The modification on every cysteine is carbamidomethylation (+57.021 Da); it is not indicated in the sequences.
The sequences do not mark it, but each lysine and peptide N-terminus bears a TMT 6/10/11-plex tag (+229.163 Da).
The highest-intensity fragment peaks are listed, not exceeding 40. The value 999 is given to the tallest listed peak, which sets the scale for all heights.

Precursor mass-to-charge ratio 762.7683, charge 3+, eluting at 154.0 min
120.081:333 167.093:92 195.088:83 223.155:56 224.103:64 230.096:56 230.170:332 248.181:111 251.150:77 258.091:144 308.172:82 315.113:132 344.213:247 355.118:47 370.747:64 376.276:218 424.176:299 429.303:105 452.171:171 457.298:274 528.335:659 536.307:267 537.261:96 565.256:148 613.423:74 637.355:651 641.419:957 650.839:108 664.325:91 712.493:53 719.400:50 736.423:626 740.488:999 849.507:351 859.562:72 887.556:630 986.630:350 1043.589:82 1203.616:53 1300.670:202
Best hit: NIAIVFVPCGHLVTCK
ID confidence: 0.99
PTMs: only the fixed ones
Elemental formula: C98[13C]8H174N24[15N]2O25S2
Intensity explained: 93%
Protein's organism: Homo sapiens
Neutral mass: 2285.283 Da
Residues the ladder does not order: G10-H11
Ion assignments: imm. F 120.081, internal-GH-CO 167.093, internal-GH 195.088, internal-HL-CO 223.155, internal-PC-CO 230.096, intact tag 230.170, internal-HL 251.150, internal-PC 258.091, internal-GHL 308.172, internal-PCG 315.113, b1 344.213, internal-CGH 355.118, y1 376.276, a2 429.303, internal-PCGH 452.171, b2 457.298, b3 528.335, y2 536.307, internal-PCGHL 565.256, a4 613.423, y3 637.355, b4 641.419, y9^2 650.839, internal-PCGHLV 664.325, a5 712.493, b11^2 719.400, y4 736.423, b5 740.488, y5 849.507, a6 859.562, b6 887.556, b7 986.630, y7 1043.589, y8 1203.616, y9 1300.670

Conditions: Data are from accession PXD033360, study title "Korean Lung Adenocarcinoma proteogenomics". The material is from Homo sapiens. Protease used: trypsin. How were the spectra acquired? On Q Exactive, using HCD.